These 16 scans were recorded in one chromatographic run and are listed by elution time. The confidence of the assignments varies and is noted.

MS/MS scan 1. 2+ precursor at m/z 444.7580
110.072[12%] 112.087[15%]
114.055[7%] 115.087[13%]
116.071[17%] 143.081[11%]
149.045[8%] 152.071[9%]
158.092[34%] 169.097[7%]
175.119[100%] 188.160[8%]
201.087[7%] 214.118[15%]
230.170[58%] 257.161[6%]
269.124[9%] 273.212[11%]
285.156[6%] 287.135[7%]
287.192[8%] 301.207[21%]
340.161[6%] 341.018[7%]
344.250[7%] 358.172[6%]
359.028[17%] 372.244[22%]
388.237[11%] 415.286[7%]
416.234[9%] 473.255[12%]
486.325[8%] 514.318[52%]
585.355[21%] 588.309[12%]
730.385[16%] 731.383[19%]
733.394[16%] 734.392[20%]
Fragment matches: y(1) = 175.119; y(6) = 588.309; b(1) = 301.207; b(2) = 372.244; b(4) = 514.318; b(5) = 585.355; y(1)-NH3 = 158.092; y(2)-NH3 = 287.135; y(3)-NH3 = 358.172; a(1) = 273.212; a(2) = 344.250; a(3) = 415.286; a(4) = 486.325; int(AA-CO) = 115.087; int(AA) = 143.081; int(AE) = 201.087; int(AAA) = 214.118; int(AAAA) = 285.156; immonium R-NH3 = 112.087; cleaved tag = 230.170
Matches:
  [TMT6plex]-AAAAAER - 80%

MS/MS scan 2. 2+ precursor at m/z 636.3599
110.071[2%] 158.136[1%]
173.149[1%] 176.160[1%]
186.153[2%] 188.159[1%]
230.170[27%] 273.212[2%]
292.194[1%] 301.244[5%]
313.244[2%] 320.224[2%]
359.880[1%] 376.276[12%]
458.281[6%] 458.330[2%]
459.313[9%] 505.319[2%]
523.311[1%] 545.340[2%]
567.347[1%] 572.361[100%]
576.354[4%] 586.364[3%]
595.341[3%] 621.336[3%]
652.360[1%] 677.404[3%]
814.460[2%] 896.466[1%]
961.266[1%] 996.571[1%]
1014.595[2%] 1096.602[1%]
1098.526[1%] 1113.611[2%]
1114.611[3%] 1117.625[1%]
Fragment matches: no assignments
Matches: not identified

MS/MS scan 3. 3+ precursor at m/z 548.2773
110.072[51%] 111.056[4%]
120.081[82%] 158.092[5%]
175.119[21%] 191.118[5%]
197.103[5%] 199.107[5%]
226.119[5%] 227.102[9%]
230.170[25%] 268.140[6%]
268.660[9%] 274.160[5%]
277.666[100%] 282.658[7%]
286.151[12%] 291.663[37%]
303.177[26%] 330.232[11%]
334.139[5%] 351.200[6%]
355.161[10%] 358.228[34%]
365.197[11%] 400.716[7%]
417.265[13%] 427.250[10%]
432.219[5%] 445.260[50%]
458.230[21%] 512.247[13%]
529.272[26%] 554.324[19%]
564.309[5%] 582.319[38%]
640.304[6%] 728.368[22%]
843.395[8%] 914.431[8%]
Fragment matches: no assignments
Matches: no peptide assigned

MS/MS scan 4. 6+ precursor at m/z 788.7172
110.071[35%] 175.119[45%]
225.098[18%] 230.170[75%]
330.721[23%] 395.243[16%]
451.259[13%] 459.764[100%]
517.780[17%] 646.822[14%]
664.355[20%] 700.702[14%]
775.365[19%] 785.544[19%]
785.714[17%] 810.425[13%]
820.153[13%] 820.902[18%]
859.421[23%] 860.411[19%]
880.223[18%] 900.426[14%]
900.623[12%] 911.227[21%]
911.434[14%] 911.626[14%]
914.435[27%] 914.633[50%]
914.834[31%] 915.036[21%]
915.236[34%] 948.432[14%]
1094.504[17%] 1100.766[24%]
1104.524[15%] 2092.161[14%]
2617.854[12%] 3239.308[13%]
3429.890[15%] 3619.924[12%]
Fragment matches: no assignments
Matches: no confident match

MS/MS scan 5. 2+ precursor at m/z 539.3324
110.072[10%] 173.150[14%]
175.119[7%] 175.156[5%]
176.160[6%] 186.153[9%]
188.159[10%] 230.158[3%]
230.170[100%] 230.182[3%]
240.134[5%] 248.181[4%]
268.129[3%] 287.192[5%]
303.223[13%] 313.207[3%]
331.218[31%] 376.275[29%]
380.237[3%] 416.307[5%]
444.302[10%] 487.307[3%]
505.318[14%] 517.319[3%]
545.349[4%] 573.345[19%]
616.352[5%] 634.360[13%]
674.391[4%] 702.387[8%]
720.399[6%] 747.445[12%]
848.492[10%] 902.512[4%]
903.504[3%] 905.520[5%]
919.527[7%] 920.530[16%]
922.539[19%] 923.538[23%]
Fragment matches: y(1) = 175.119; y(3) = 444.302; y(4) = 545.349; b(1) = 331.218; b(4) = 634.360; b(5) = 747.445; y(2)-H2O = 313.207; b(4)-H2O = 616.352; a(1) = 303.223; a(3) = 505.318; cleaved tag = 230.170
Matches:
  [TMT6plex]-TTTTLRR - 75%

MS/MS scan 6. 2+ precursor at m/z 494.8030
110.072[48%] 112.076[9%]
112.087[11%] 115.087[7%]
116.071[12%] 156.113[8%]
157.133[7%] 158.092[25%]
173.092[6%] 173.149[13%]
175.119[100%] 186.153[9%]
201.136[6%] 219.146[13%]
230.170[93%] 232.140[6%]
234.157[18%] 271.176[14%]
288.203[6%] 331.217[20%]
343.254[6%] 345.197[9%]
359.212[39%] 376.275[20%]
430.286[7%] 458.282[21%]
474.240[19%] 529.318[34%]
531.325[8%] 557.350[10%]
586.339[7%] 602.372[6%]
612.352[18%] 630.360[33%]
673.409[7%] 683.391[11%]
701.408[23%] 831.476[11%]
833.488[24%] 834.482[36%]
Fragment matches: y(1) = 175.119; y(2) = 288.203; y(5) = 531.325; b(1) = 359.212; b(2) = 458.282; b(3) = 529.318; b(4) = 630.360; b(5) = 701.408; y(1)-NH3 = 158.092; y(2)-NH3 = 271.176; b(4)-H2O = 612.352; b(5)-H2O = 683.391; a(1) = 331.217; a(2) = 430.286; a(4) = 602.372; a(5) = 673.409; int(AT) = 173.092; immonium R-NH3 = 112.087; cleaved tag = 230.170
Matches:
  [TMT6plex]-EVATAIR - 90%

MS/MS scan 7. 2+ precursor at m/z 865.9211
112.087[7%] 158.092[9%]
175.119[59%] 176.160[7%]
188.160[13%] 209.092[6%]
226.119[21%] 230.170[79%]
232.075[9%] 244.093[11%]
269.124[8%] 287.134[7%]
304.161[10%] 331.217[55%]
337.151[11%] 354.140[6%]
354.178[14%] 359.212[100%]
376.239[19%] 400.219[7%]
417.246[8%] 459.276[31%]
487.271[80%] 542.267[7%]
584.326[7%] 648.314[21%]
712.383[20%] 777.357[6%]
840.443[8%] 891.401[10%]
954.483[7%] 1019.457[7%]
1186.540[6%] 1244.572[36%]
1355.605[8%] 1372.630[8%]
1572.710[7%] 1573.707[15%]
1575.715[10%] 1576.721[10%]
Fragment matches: no assignments
Matches: no peptide assigned

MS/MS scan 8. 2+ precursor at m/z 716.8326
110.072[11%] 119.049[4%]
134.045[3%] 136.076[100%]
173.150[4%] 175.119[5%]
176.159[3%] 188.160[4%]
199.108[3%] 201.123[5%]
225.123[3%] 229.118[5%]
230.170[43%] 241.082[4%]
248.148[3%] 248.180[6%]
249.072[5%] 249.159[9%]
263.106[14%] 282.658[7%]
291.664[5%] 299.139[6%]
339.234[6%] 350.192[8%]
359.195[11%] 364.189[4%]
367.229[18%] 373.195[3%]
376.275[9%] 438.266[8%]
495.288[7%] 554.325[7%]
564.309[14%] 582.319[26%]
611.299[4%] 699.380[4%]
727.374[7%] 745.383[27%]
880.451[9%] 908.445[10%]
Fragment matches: y(1) = 134.045; y(2) = 249.072; b(1) = 367.229; b(2) = 438.266; b(3) = 495.288; b(4) = 582.319; b(5) = 745.383; b(5)²⁺ = 373.195; b(6) = 908.445; b(4)-H2O = 564.309; b(5)-H2O = 727.374; b(5)-H2O²⁺ = 364.189; a(1) = 339.234; a(4) = 554.325; a(6) = 880.451; int(LD-CO) = 201.123; int(LD) = 229.118; immonium H = 110.072; immonium Y = 136.076; cleaved tag = 230.170
Matches:
  [TMT6plex]-HAGSYYYLDD - 98%

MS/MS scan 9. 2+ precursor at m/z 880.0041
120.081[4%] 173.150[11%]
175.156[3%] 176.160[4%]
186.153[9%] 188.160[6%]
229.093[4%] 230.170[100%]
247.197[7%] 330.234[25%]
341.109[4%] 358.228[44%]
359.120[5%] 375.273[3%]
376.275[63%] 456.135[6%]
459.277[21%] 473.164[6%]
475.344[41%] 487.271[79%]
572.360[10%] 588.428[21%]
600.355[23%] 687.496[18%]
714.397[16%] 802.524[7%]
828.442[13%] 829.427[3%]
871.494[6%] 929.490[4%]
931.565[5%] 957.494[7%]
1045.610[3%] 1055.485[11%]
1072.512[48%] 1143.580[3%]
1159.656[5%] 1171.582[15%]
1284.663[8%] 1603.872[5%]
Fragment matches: y(1) = 376.275; y(3) = 588.428; y(4) = 687.496; y(7) = 1045.610; y(8) = 1159.656; b(4) = 600.355; b(5) = 714.397; b(6) = 829.427; b(8) = 1072.512; b(9) = 1171.582; b(8)-NH3 = 1055.485; a(4) = 572.360; a(9) = 1143.580; precursor-NH3²⁺ = 871.494; int(NDE-H2O) = 341.109; int(NDE) = 359.120; int(NDEN) = 473.164; cleaved tag = 230.170
Matches:
  [TMT6plex]-EAAVNDENVVLK[TMT6plex] - 45%
  [TMT6plex]-EAAVNDEVNLVK[TMT6plex] - 15%
  [TMT6plex]-EAAVNDEVNVLK[TMT6plex] - 5%
The order of two neighbouring residues is in doubt.

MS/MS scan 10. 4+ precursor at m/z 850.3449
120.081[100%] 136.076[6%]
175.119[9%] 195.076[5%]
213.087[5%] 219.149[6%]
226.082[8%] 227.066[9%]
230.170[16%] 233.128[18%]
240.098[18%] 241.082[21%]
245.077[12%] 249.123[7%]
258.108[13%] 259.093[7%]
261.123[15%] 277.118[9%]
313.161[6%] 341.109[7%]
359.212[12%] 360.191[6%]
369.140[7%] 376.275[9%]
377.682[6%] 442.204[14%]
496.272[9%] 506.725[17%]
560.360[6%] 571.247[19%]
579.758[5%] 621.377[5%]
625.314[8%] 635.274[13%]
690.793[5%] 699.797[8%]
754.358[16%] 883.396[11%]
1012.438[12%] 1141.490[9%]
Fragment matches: no assignments
Matches: none found

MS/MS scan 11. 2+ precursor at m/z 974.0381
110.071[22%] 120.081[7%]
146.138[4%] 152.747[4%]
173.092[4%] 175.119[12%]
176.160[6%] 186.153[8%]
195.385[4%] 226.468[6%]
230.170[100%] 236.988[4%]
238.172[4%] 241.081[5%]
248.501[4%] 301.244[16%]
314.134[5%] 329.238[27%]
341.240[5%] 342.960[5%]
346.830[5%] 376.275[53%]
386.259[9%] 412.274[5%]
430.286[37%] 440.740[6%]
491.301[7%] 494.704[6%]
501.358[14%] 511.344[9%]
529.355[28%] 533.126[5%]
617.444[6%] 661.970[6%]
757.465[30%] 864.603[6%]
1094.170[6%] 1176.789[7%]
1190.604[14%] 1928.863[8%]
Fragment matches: y(1) = 376.275; y(2) = 491.301; y(9) = 1190.604; b(1) = 329.238; b(2) = 430.286; b(3) = 529.355; b(5) = 757.465; b(2)-H2O = 412.274; b(3)-H2O = 511.344; a(1) = 301.244; a(3) = 501.358; int(TA) = 173.092; int(DPT) = 314.134; cleaved tag = 230.170
Matches:
  [TMT6plex]-VTVIDPTADESVDK[TMT6plex] - 90%

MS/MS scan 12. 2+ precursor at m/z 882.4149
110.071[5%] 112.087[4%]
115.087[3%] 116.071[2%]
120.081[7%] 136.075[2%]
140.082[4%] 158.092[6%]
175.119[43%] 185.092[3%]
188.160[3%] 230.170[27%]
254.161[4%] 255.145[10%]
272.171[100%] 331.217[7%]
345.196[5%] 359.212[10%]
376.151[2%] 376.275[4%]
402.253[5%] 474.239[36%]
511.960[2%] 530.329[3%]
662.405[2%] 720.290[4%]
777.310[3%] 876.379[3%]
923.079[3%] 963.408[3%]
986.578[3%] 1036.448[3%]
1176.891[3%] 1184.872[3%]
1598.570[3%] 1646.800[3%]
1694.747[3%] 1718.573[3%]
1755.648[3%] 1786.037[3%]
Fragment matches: y(1) = 175.119; y(2) = 272.171; b(1) = 359.212; b(2) = 474.239; b(4) = 720.290; b(5) = 777.310; b(6) = 876.379; b(7) = 963.408; y(1)-NH3 = 158.092; y(2)-H2O = 254.161; y(2)-NH3 = 255.145; a(1) = 331.217; immonium R-NH3 = 112.087; cleaved tag = 230.170
Matches:
  [+229.1629]-EDPC[+45.9877]GVSLETADPR - 85%

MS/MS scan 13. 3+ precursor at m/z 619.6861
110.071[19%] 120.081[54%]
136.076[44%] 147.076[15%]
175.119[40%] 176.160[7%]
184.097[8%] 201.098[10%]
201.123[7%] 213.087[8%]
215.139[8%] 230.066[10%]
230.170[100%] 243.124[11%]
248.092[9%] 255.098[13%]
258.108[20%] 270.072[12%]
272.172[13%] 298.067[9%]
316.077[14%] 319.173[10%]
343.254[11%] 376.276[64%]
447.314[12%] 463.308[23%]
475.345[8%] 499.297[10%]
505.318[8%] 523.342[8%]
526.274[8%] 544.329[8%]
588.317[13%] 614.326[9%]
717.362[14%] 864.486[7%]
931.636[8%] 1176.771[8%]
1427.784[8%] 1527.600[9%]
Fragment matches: no assignments
Matches: not identified

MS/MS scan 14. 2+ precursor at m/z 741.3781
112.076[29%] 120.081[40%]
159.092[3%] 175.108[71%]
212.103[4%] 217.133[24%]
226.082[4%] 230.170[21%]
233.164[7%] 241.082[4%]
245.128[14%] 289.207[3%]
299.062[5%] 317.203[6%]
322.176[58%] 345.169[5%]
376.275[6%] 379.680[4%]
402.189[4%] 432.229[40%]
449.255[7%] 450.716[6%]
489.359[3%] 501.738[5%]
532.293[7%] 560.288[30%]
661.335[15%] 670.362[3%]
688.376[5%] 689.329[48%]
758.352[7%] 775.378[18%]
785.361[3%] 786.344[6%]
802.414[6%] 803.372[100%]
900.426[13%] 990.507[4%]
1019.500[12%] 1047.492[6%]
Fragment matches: no assignments
Matches: no reliable match

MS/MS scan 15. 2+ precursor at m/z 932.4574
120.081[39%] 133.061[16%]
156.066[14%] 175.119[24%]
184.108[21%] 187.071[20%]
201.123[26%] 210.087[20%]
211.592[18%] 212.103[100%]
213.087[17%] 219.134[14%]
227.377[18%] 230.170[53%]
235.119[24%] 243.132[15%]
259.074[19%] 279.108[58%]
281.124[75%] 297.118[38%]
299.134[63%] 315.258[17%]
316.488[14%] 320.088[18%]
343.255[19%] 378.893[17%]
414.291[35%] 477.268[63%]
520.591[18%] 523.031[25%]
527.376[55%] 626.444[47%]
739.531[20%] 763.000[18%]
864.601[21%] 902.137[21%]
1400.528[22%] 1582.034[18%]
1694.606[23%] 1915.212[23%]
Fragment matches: no assignments
Matches: unknown

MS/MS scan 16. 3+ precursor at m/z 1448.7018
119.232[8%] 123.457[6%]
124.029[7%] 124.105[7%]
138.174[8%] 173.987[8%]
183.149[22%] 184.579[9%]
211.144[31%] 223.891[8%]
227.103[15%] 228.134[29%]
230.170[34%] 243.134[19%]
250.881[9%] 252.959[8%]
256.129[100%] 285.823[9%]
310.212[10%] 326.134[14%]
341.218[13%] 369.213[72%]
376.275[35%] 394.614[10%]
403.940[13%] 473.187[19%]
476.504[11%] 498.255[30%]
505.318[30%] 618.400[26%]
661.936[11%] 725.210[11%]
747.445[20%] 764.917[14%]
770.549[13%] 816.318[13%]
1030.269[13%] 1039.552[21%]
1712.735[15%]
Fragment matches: no assignments
Matches: no reliable match

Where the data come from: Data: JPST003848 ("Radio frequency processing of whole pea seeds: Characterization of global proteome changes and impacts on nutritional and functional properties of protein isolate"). Taxonomy: Lathyrus oleraceus subsp. oleraceus. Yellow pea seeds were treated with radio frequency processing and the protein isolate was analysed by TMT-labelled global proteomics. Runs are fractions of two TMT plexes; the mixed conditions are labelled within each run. Experimental condition: material: seed protein isolate. The peptides come from proteins digested with trypsin. Which instrument and fragmentation? Q Exactive and HCD.